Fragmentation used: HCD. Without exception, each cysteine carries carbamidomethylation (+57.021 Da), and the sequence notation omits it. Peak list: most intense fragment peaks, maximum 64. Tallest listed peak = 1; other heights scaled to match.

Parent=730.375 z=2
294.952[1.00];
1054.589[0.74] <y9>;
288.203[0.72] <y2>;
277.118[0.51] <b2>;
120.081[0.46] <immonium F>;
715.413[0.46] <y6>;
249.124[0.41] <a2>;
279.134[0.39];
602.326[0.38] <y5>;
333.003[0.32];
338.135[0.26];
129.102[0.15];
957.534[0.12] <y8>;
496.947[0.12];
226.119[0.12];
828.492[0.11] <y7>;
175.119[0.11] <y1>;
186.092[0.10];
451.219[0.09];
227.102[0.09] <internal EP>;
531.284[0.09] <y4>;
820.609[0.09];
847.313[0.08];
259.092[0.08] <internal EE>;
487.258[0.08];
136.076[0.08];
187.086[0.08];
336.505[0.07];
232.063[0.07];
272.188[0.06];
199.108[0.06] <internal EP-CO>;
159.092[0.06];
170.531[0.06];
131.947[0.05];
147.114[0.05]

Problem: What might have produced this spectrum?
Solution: FEEPELLAQDIR - secure, 99%

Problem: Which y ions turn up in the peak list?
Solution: y1, y2, y4, y5, y6, y7, y8 and y9.

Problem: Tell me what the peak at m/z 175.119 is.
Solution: It is y1 at m/z 175.119: the last residue (R), charge 1+.

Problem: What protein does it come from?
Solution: Epoxide hydrolase 1 (EPHX1, P07099), residues 435 to 446.

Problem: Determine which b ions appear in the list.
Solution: b2.